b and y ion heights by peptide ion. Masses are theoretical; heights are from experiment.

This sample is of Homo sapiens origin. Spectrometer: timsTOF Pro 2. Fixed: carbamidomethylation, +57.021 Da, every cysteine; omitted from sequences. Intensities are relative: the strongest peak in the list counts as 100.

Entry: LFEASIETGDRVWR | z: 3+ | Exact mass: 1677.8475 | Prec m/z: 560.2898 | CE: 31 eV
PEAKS
#1 Mz=261.160 ab=20.1 ann=b2
#2 Mz=390.202 ab=33.3 ann=b3
#3 Mz=445.236 ab=43.1 ann=y7^2
#4 Mz=460.267 ab=16.0 ann=y3
#5 Mz=509.757 ab=17.4 ann=y8^2
#6 Mz=566.299 ab=6.9 ann=y9^2
#7 Mz=609.815 ab=36.8 ann=y10^2
#8 Mz=610.301 ab=60.4 ann=b11^2
#9 Mz=616.368 ab=48.6 ann=y4
#10 Mz=645.333 ab=75.0 ann=y11^2
#11 Mz=709.855 ab=37.5 ann=y12^2
#12 Mz=783.389 ab=100.0 ann=y13^2
#13 Mz=889.464 ab=33.3 ann=y7
#14 Mz=1018.506 ab=6.9 ann=y8
$$$$

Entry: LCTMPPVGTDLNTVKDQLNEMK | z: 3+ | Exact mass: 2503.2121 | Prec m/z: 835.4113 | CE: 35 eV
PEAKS
#1 Mz=274.122 ab=59.1 ann=b2
#2 Mz=375.170 ab=36.2 ann=b3
#3 Mz=503.255 ab=15.4 ann=y8^2
#4 Mz=506.210 ab=55.0 ann=b4
#5 Mz=603.263 ab=28.2 ann=b5
#6 Mz=716.877 ab=38.3 ann=y12^2
#7 Mz=762.381 ab=15.4 ann=y6
#8 Mz=853.425 ab=18.8 ann=y15^2
#9 Mz=902.959 ab=56.4 ann=y16^2
#10 Mz=935.956 ab=47.0 ann=b17^2
#11 Mz=951.485 ab=7.4 ann=y17^2
#12 Mz=1000.012 ab=100.0 ann=y18^2
#13 Mz=1065.532 ab=22.1 ann=y19^2
#14 Mz=1116.056 ab=16.8 ann=y20^2
#15 Mz=1432.746 ab=18.1 ann=y12
$$$$

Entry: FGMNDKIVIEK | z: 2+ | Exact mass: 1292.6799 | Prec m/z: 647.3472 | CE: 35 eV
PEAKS
#1 Mz=276.155 ab=90.7 ann=y2
#2 Mz=336.138 ab=17.3 ann=b3
#3 Mz=389.239 ab=28.0 ann=y3
#4 Mz=450.181 ab=14.7 ann=b4
#5 Mz=488.308 ab=100.0 ann=y4
#6 Mz=565.208 ab=52.0 ann=b5
#7 Mz=601.392 ab=53.3 ann=y5
#8 Mz=693.302 ab=14.7 ann=b6
#9 Mz=729.487 ab=37.3 ann=y6
#10 Mz=806.387 ab=13.3 ann=b7
#11 Mz=844.514 ab=68.0 ann=y7
#12 Mz=905.455 ab=62.6 ann=b8
#13 Mz=958.557 ab=45.3 ann=y8
#14 Mz=1018.539 ab=73.3 ann=b9
#15 Mz=1089.597 ab=14.7 ann=y9
#16 Mz=1147.582 ab=13.3 ann=b10
$$$$

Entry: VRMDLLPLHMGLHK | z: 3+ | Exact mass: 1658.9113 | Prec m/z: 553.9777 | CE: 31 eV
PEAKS
#1 Mz=284.172 ab=21.7 ann=y2
#2 Mz=308.168 ab=24.7 ann=b5^2
#3 Mz=361.692 ab=28.9 ann=y6^2
#4 Mz=387.217 ab=13.3 ann=b3
#5 Mz=418.234 ab=26.5 ann=y7^2
#6 Mz=454.277 ab=30.1 ann=y4
#7 Mz=466.760 ab=23.5 ann=y8^2
#8 Mz=502.244 ab=100.0 ann=b4
#9 Mz=523.302 ab=37.4 ann=y9^2
#10 Mz=538.308 ab=7.2 ann=b9^2
#11 Mz=585.318 ab=72.9 ann=y5
#12 Mz=603.828 ab=44.0 ann=b10^2
#13 Mz=615.328 ab=76.5 ann=b5
#14 Mz=632.339 ab=17.5 ann=b11^2
#15 Mz=688.881 ab=6.0 ann=b12^2
#16 Mz=722.377 ab=32.5 ann=y6
#17 Mz=728.412 ab=47.6 ann=b6
#18 Mz=835.461 ab=17.5 ann=y7
#19 Mz=932.513 ab=24.1 ann=y8
#20 Mz=938.549 ab=15.1 ann=b8
#21 Mz=1206.649 ab=6.0 ann=b10
#22 Mz=1263.670 ab=7.8 ann=b11
#23 Mz=1376.754 ab=6.6 ann=b12
$$$$

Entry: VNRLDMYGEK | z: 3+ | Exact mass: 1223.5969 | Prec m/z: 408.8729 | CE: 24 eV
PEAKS
#1 Mz=276.155 ab=67.5 ann=y2
#2 Mz=333.177 ab=82.5 ann=y3
#3 Mz=483.304 ab=38.7 ann=b4
#4 Mz=496.240 ab=27.5 ann=y4
#5 Mz=563.271 ab=100.0 ann=y9^2
#6 Mz=598.331 ab=62.5 ann=b5
#7 Mz=627.281 ab=71.2 ann=y5
#8 Mz=729.371 ab=82.5 ann=b6
$$$$

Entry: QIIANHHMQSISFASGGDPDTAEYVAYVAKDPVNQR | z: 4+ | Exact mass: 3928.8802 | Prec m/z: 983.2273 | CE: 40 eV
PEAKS
#1 Mz=513.788 ab=77.8 ann=y9^2
#2 Mz=537.269 ab=17.8 ann=b9^2
#3 Mz=580.785 ab=27.8 ann=b10^2
#4 Mz=595.320 ab=12.2 ann=y10^2
#5 Mz=613.342 ab=13.3 ann=y5
#6 Mz=630.838 ab=33.3 ann=y11^2
#7 Mz=637.327 ab=31.1 ann=b11^2
#8 Mz=680.373 ab=64.5 ann=y12^2
#9 Mz=680.843 ab=52.2 ann=b12^2
#10 Mz=728.369 ab=53.3 ann=y6
#11 Mz=789.896 ab=100.0 ann=b14^2
#12 Mz=833.412 ab=63.3 ann=b15^2
#13 Mz=927.501 ab=31.1 ann=y8
#14 Mz=1018.508 ab=25.6 ann=y18^2
#15 Mz=1026.569 ab=28.9 ann=y9
#16 Mz=1073.531 ab=14.4 ann=b9
#17 Mz=1104.511 ab=50.0 ann=b21^2
#18 Mz=1133.043 ab=12.2 ann=y21^2
#19 Mz=1160.563 ab=41.1 ann=b10
#20 Mz=1176.559 ab=30.0 ann=y22^2
#21 Mz=1212.077 ab=11.1 ann=y23^2
#22 Mz=1285.612 ab=48.9 ann=y24^2
#23 Mz=1329.128 ab=11.1 ann=y25^2
$$$$

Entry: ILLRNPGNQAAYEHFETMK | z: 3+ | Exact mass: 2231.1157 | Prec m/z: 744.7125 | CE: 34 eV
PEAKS
#1 Mz=227.175 ab=9.0 ann=b2
#2 Mz=340.259 ab=6.8 ann=b3
#3 Mz=379.201 ab=9.0 ann=y3
#4 Mz=382.742 ab=22.1 ann=b7^2
#5 Mz=396.689 ab=33.9 ann=y6^2
#6 Mz=439.764 ab=29.0 ann=b8^2
#7 Mz=461.210 ab=13.7 ann=y7^2
#8 Mz=496.361 ab=7.4 ann=b4
#9 Mz=503.793 ab=100.0 ann=b9^2
#10 Mz=508.244 ab=10.9 ann=y4
#11 Mz=539.312 ab=58.4 ann=b10^2
#12 Mz=542.742 ab=28.7 ann=y8^2
#13 Mz=574.830 ab=26.5 ann=b11^2
#14 Mz=578.261 ab=29.5 ann=y9^2
#15 Mz=610.404 ab=21.0 ann=b5
#16 Mz=613.779 ab=10.4 ann=y10^2
#17 Mz=655.312 ab=3.3 ann=y5
#18 Mz=656.362 ab=9.3 ann=b12^2
#19 Mz=734.830 ab=2.7 ann=y12^2
#20 Mz=764.478 ab=13.7 ann=b7
#21 Mz=789.413 ab=7.6 ann=b14^2
#22 Mz=792.371 ab=24.0 ann=y6
#23 Mz=811.867 ab=2.7 ann=y14^2
#24 Mz=862.947 ab=5.5 ann=b15^2
#25 Mz=878.521 ab=18.3 ann=b8
#26 Mz=921.413 ab=18.8 ann=y7
#27 Mz=927.468 ab=7.9 ann=b16^2
#28 Mz=946.939 ab=7.1 ann=y16^2
#29 Mz=977.992 ab=6.6 ann=b17^2
#30 Mz=1003.481 ab=6.3 ann=y17^2
#31 Mz=1006.579 ab=11.7 ann=b9
#32 Mz=1043.512 ab=17.8 ann=b18^2
#33 Mz=1060.023 ab=14.8 ann=y18^2
#34 Mz=1077.616 ab=10.1 ann=b10
#35 Mz=1084.477 ab=13.1 ann=y8
#36 Mz=1148.653 ab=10.1 ann=b11
#37 Mz=1155.514 ab=15.6 ann=y9
#38 Mz=1226.551 ab=24.3 ann=y10
#39 Mz=1354.610 ab=8.2 ann=y11
#40 Mz=1440.759 ab=5.7 ann=b13
$$$$

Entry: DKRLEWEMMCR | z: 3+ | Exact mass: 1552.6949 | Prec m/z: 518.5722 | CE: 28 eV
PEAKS
#1 Mz=244.129 ab=47.2 ann=b2
#2 Mz=335.150 ab=71.4 ann=y2
#3 Mz=400.230 ab=22.0 ann=b3
#4 Mz=414.722 ab=60.4 ann=b6^2
#5 Mz=466.190 ab=24.2 ann=y3
#6 Mz=479.243 ab=65.9 ann=b7^2
#7 Mz=544.763 ab=57.1 ann=b8^2
#8 Mz=597.231 ab=100.0 ann=y4
#9 Mz=642.357 ab=26.4 ann=b5
#10 Mz=655.794 ab=29.7 ann=y9^2
#11 Mz=719.841 ab=16.5 ann=y10^2
#12 Mz=726.273 ab=82.4 ann=y5
#13 Mz=828.436 ab=27.5 ann=b6
#14 Mz=912.352 ab=23.1 ann=y6
#15 Mz=957.479 ab=14.3 ann=b7
#16 Mz=1041.395 ab=58.3 ann=y7
$$$$

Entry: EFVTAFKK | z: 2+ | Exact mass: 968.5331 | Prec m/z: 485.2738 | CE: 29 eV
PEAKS
#1 Mz=275.208 ab=40.4 ann=y2
#2 Mz=277.118 ab=7.3 ann=b2
#3 Mz=376.187 ab=17.8 ann=b3
#4 Mz=422.276 ab=26.8 ann=y3
#5 Mz=477.234 ab=4.2 ann=b4
#6 Mz=493.313 ab=29.3 ann=y4
#7 Mz=548.271 ab=10.1 ann=b5
#8 Mz=594.361 ab=7.0 ann=y5
#9 Mz=693.429 ab=100.0 ann=y6
#10 Mz=840.498 ab=3.5 ann=y7
$$$$

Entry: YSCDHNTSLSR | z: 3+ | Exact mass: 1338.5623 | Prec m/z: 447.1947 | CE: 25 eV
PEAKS
#1 Mz=375.235 ab=25.8 ann=y3
#2 Mz=407.712 ab=38.7 ann=y7^2
#3 Mz=462.267 ab=90.3 ann=y4
#4 Mz=465.225 ab=33.3 ann=y8^2
#5 Mz=545.241 ab=73.1 ann=y9^2
#6 Mz=563.315 ab=100.0 ann=y5
#7 Mz=588.757 ab=46.2 ann=y10^2
#8 Mz=677.358 ab=31.2 ann=y6
#9 Mz=777.262 ab=28.0 ann=b6
#10 Mz=814.417 ab=21.5 ann=y7
#11 Mz=929.444 ab=22.6 ann=y8
$$$$